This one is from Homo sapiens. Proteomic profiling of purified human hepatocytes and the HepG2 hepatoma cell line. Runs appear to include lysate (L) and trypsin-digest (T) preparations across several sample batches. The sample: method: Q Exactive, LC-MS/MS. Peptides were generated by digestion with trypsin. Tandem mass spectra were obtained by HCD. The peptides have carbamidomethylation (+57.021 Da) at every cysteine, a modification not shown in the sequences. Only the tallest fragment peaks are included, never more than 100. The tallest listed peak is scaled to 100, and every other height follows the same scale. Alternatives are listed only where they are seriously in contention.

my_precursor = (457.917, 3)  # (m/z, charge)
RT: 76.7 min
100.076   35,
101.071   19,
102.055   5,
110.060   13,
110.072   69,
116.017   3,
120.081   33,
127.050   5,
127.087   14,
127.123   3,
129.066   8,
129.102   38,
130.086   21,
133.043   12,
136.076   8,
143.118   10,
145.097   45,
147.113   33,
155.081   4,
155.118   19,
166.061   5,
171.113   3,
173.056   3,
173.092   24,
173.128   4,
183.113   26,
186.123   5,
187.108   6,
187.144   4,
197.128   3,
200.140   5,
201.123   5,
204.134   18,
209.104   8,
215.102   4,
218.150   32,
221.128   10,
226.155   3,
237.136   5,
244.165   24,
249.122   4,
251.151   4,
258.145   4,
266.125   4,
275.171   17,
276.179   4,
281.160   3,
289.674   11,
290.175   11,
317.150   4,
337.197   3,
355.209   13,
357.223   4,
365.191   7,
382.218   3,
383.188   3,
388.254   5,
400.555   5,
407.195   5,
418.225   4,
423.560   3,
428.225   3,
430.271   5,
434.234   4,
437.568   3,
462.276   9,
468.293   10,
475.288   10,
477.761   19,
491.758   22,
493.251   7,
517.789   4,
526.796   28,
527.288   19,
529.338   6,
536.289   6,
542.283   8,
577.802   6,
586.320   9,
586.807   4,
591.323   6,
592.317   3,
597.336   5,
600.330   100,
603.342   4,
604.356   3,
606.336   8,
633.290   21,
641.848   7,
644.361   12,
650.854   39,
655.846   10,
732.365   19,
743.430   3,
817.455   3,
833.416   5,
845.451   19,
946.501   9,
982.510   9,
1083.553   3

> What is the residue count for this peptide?
The peptide is 12 residues long.

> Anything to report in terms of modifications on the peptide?
No, there is none to report.

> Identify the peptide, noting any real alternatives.
ATFERGLELHAK
Conf.: secure

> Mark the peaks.
  147.113 y1
  218.150 y2
  355.209 y3
  468.293 y4
  597.336 y5
  462.276 y8²⁺
  526.796 y9²⁺
  600.330 y10²⁺
  400.555 y10³⁺
  650.854 y11²⁺
  173.092 b2
  577.802 b10²⁺
  129.102 y1-H2O
  130.086 y1-NH3
  200.140 y2-H2O
  201.123 y2-NH3
  337.197 y3-H2O
  517.789 y9-H2O²⁺
  591.323 y10-H2O²⁺
  641.848 y11-H2O²⁺
  155.081 b2-H2O
  145.097 a2
  143.118 int(GL-CO)
  171.113 int(GL)
  209.104 int(HA)
  221.128 int(TF-CO)
  249.122 int(TF)
  251.151 int(LH)
  102.055 Imm-E
  110.072 Imm-H
  120.081 Imm-F